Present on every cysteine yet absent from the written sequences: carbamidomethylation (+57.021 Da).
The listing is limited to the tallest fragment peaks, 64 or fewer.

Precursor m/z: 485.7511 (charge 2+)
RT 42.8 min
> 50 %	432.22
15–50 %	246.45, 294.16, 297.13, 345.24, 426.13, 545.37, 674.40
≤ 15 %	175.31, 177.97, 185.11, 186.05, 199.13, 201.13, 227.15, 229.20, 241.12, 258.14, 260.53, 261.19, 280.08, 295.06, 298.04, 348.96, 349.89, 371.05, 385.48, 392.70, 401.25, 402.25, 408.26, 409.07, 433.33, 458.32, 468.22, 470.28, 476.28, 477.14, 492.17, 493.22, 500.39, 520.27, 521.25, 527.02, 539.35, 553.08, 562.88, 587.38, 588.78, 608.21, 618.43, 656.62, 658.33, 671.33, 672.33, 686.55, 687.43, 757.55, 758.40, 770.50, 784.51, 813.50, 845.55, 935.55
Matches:
  (-17.03)-QGQELSVAR | 99%
PTMs: cyclisation to pyroglutamate on the N-terminus
Monoisotopic mass: 969.4880 Da
Precursor error: -0.3 ppm
Backbone bonds with an ion: 4 of 8
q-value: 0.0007
From protein: UBX domain-containing protein 1 (Ubxn1, Q922Y1)
Residues: 127-135
Peak identities: y2-NH3+ (229.20), b3-NH3+ (280.08), b3+ (297.13), y3+ (345.24), y7-H2O++ (392.70), b4-H2O+ (408.26), b4+ (426.13), y4+ (432.22), y4+ iso1 (433.33), b5+ (539.35), y5+ (545.37), b6-H2O+ (608.21), y6+ (674.40), y7-H2O+ (784.51)

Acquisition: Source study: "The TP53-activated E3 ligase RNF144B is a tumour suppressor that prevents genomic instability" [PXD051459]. Sample: Mus musculus. Recorded for this sample: material: oncogene-expressing (E1A, HRas G12V) mouse embryonic fibroblasts; genotype: control shRNA (Renilla); medium: DMEM with 10% FBS. enzyme=trypsin. Run on Orbitrap Eclipse, fragmented with HCD. Fragments were measured at unit resolution, so match them within 0.5 m/z.